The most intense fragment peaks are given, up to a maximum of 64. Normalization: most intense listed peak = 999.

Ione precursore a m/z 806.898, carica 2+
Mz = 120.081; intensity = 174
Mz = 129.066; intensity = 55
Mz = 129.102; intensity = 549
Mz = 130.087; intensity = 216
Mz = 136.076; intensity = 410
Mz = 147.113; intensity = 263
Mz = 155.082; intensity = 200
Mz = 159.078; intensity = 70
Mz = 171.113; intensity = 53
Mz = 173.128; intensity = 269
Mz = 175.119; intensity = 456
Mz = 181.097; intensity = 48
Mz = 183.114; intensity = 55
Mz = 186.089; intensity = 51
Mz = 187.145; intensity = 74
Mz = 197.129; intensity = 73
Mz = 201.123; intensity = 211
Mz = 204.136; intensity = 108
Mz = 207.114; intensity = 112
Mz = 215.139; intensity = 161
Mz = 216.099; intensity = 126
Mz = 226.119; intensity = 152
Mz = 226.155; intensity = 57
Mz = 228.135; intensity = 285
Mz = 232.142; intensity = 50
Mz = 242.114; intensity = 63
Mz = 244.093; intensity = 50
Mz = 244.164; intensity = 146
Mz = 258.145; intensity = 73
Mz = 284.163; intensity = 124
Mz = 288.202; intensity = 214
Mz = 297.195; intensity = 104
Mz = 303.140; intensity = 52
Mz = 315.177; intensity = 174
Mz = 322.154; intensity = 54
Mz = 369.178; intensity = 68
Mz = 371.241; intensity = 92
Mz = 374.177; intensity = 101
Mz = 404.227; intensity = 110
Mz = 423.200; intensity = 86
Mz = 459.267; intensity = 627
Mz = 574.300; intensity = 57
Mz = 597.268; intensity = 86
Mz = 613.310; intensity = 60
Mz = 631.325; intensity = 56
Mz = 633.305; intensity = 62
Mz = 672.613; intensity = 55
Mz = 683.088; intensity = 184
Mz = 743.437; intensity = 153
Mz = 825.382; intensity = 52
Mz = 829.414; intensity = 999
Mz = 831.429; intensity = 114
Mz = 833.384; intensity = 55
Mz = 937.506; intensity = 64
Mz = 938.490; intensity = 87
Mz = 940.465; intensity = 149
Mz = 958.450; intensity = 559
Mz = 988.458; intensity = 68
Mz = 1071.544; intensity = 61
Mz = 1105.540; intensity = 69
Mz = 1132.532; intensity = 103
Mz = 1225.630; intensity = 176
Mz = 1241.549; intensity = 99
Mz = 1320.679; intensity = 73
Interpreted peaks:
- y1 +R, 175.12
- y2 +G, 232.14
- y4 +QV, 459.27
- y5 +N(+0.98), 574.30
- y6 +G, 631.33
- y8 +PT, 829.41
- y9 +E, 958.45
- y10 +I, 1071.54
- y12 +PG, 1225.63
- y12^2+, 613.31
- y9-H2O, 940.47
- y13-NH3^2+, 633.31
- b2-H2O, 155.08
- b3-H2O, 226.12
- internal-ASG, 216.10
- internal-SGP, 242.11
Proposed sequence: ATASGPGIEPTGN(+0.98)QVGR, probability 0.95
PTMs: deamidation on N13 | Elemental formula: C66H109N21O26 | Theoretical neutral mass: 1611.7853 Da | Intensity explained: 39% | Backbone bonds with an ion: 9 of 16 | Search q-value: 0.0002 | Measured neutral mass: 1611.781 Da

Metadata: Origin (species): Schistosoma mansoni. Recorded for this sample: material: male posterior third (back end); time: adult, 45 days after mouse infection; sex: male. The protease here was trypsin.